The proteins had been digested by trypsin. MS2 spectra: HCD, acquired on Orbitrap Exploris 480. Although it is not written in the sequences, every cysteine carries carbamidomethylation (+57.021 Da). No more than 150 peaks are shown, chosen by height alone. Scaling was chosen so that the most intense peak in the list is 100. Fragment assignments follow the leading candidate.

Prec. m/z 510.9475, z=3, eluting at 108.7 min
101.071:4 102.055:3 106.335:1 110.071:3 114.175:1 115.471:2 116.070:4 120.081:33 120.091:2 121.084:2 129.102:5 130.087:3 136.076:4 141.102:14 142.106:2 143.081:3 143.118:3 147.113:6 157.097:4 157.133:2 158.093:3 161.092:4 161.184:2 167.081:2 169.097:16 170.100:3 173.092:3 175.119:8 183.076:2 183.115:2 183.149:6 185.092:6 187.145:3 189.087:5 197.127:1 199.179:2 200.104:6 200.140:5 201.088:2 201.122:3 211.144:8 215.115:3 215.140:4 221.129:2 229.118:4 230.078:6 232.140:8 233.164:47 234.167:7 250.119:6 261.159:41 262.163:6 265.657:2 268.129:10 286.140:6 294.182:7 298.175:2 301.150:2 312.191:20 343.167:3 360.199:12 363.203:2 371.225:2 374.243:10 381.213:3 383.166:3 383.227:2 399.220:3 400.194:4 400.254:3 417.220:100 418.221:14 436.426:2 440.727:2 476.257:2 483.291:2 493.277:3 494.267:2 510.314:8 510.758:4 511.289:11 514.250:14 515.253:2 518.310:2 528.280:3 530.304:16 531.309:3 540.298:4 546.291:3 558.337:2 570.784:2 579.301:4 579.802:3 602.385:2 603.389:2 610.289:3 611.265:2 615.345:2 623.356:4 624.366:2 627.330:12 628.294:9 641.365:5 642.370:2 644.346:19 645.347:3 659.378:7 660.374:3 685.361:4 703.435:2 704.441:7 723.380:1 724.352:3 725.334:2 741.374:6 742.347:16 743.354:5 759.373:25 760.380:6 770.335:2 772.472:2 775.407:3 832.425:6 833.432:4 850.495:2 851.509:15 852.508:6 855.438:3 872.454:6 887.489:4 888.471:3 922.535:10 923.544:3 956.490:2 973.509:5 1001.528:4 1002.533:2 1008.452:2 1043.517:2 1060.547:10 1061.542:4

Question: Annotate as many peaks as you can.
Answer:
175.119 y1 +R
232.140 y2 +G
360.199 y3 +Q
417.220 y4 +G
530.304 y5 +L
265.657 y5++
644.346 y6 +N
759.373 y7 +D
872.454 y8 +L
973.509 y9 +T
1060.547 y10 +S
579.301 y11++ +P
261.159 b2 +FI
374.243 b3 +L
558.337 b5 +PS
659.378 b6 +T
772.472 b7 +L
887.489 b8 +D
1001.528 b9 +N
158.093 y1-NH3
215.115 y2-NH3
343.167 y3-NH3
400.194 y4-NH3
627.330 y6-NH3
741.374 y7-H2O
742.347 y7-NH3
855.438 y8-NH3
956.490 y9-NH3
1043.517 y10-NH3
570.784 y11-NH3++
641.365 b6-H2O
233.164 a2
157.097 PS-CO internal
161.092 ST-CO internal
167.081 PS-H2O internal
183.149 LP-CO internal
185.092 PS internal
187.145 TL-CO internal
189.087 ST internal
197.127 TL-H2O internal
201.122 LD-CO internal
211.144 LP internal
215.140 TL internal
229.118 LD internal
230.078 DN internal
268.129 PST-H2O internal
286.140 PST internal
298.175 LPS internal
514.250 PSTLD internal
628.294 PSTLDN internal
101.071 immonium Q
120.081 immonium F
121.084 immonium F iso1
234.167 a2 iso1
262.163 b2 iso1
418.221 y4 iso1
515.253 PSTLD internal iso1
531.309 y5 iso1
579.802 y11++ iso1
642.370 b6-H2O iso1
645.347 y6 iso1
743.354 y7-NH3 iso1
760.380 y7 iso1
1002.533 b9 iso1
1061.542 y10 iso1

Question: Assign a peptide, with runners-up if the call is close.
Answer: FILPSTLDNLGQGR
Chance of being right: 99%